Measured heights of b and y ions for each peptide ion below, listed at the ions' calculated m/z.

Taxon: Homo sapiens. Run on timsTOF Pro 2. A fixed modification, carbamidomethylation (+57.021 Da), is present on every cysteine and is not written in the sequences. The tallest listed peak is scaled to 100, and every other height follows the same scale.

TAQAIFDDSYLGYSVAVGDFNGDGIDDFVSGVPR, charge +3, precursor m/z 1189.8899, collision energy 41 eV
272.172	76	y2
428.262	54	y4
485.272	34	b5
515.294	100	y5
614.362	75	y6
632.340	33	b6
724.344	73	y14^2
991.484	15	y9
1143.537	33	y22^2
1161.590	15	y11
1225.573	33	b11
1276.617	84	y12
1310.122	75	y25^2
1447.681	37	y14
1594.750	37	y15

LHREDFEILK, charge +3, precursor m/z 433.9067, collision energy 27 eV
251.150	20	b2
260.197	13	y2
326.164	100	b5^2
373.281	17	y3
399.698	20	b6^2
407.251	7	b3
464.220	35	b7^2
593.814	25	y9^2
649.392	15	y5
651.321	36	b5
798.389	8	b6
927.432	61	b7
1040.516	39	b8

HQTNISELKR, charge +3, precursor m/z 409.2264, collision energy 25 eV
266.125	10	b2
303.214	8	y2
316.690	31	y5^2
367.172	15	b3
416.298	23	y3
481.215	42	b4
526.280	14	b9^2
545.341	24	y4
594.299	14	b5
632.373	100	y5
745.457	17	y6
859.500	3	y7
923.458	8	b8

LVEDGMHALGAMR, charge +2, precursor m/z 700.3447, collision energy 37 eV
342.202	61	b3
377.197	86	y3
547.302	43	y5
618.339	69	y6
755.398	86	y7
782.350	47	b7
943.460	100	y9
1058.487	63	y10
1187.530	65	y11

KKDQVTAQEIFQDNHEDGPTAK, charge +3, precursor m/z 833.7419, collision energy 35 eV
372.224	46	b3
416.250	33	y4
427.704	54	y8^2
473.272	100	y5
484.725	36	y9^2
500.283	44	b4
514.772	32	b9^2
542.239	48	y10^2
571.314	16	b10^2
588.299	68	y6
599.351	38	b5
606.268	57	y11^2
644.848	30	b11^2
679.802	50	y12^2
700.399	26	b6
708.878	17	b12^2
717.341	28	y7
736.344	18	y13^2
766.391	15	b13^2
771.436	8	b7
823.413	62	b14^2
854.400	23	y8
864.895	37	y15^2
891.942	28	b15^2
899.495	17	b8
900.413	36	y16^2
950.937	29	y17^2
956.463	17	b16^2
968.443	7	y9
1000.471	42	y18^2
1013.977	35	b17^2
1028.537	33	b9
1042.488	19	b18^2
1064.501	68	y19^2
1083.470	16	y10
1122.014	33	y20^2
1141.538	13	b20^2
1141.621	26	b10
1177.056	14	b21^2
1186.062	34	y21^2
1211.529	15	y11
1288.690	30	b11
1358.597	30	y12
1531.775	8	b13
1600.724	17	y14

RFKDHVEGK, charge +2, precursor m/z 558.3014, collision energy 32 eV
333.177	27	y3
547.299	100	b4
569.304	10	y5
684.331	50	y6
684.358	23	b5
783.426	14	b6